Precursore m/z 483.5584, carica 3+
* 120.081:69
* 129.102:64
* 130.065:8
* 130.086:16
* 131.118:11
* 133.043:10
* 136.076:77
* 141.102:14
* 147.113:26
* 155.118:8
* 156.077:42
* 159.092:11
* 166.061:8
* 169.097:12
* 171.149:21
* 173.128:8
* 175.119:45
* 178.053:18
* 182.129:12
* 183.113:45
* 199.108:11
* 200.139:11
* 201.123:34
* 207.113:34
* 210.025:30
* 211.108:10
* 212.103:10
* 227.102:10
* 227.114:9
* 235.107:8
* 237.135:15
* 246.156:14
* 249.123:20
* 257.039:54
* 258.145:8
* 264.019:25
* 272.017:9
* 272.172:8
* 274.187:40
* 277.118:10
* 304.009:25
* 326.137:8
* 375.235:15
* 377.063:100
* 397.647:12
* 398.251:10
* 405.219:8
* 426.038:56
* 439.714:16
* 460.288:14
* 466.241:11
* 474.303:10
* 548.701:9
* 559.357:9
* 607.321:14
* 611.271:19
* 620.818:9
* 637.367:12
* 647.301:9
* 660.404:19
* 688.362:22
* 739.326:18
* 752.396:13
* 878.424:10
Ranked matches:
1. QVGC[Carbamidomethyl]DHDYVSLR - 0.99
Modified residues: carbamidomethylation on C4 | Molecular formula: C60H93N19O21S | Theoretical neutral mass: 1447.6514 Da | Precursor error: +1.3 ppm | Intensity explained: 17% | Bonds covered: 6 of 11 | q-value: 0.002 | Source protein: Ovochymase-1 (OVCH1, Q7RTY7) | Protein positions: 338-349 | Neutral mass: 1447.653 Da | Order taken from the database: Q1-V2, G3-H6, S10-L11
Explained peaks:
Y immonium: 136.076
y1: 175.119
y10++: 611.271
y3: 375.235
y6: 752.396
b7-H2O++: 397.647
y5: 637.367
a2: 200.139
y4: 474.303
b2-NH3: 211.108
C(cam) immonium: 133.043

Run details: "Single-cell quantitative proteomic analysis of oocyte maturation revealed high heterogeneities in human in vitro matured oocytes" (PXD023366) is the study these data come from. The origin of the sample is Homo sapiens. Recorded for this sample: material: oocyte (single cell); time: metaphase II; treatment: in vivo maturation. enzyme=trypsin. Precursors were fragmented using HCD; instrument: Q Exactive HF.